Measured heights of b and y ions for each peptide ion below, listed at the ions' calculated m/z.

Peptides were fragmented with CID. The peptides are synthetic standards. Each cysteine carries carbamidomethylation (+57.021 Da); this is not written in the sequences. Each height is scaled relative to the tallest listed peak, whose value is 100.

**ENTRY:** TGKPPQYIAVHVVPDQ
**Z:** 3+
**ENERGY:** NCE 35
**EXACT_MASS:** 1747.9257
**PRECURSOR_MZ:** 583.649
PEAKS
262.103=1 = y2
359.156=24 = y3
646.362=1 = b12++
695.896=100 = b13++
744.422=1 = b14++
801.936=7 = b15++

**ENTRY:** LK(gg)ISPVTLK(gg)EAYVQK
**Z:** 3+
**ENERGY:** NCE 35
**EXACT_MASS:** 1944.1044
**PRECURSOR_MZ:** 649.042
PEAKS
275.171=14 = y2
278.676=1 = b4++
304.674=2 = y5++
327.203=5 = b5++
356.229=26 = b2
369.195=1 = y6++
374.240=24 = y3
376.737=3 = b6++
427.261=9 = b7++
469.313=23 = b3
483.803=4 = b8++
490.264=37 = y7++
537.303=53 = y4
546.806=42 = y8++
556.345=31 = b4
597.330=49 = y9++
604.872=34 = b9++
608.340=41 = y5
653.398=3 = b5
669.393=12 = b10++
695.390=22 = y11++
704.912=45 = b11++
737.383=72 = y6
738.906=43 = y12++
752.466=41 = b6
786.443=45 = b12++
795.448=100 = y13++
835.977=44 = b13++
853.514=43 = b7
900.007=46 = b14++
916.517=7 = y14++
966.598=31 = b8
979.521=35 = y7
1092.605=4 = y8
1193.652=3 = y9
1208.736=2 = b9

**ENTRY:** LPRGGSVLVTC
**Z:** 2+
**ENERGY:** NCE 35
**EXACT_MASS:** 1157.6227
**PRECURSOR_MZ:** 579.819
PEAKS
179.048=14 = y1
211.144=2 = b2
280.096=51 = y2
379.165=11 = y3
390.740=3 = b8++
424.267=2 = b4
440.274=9 = b9++
474.750=6 = y9++
481.288=9 = b5
490.798=21 = b10++
492.249=12 = y4
523.277=7 = y10++
568.320=30 = b6
667.389=16 = b7
678.349=3 = y6
735.371=1 = y7
780.473=35 = b8
792.392=2 = y8
879.541=100 = b9
980.589=35 = b10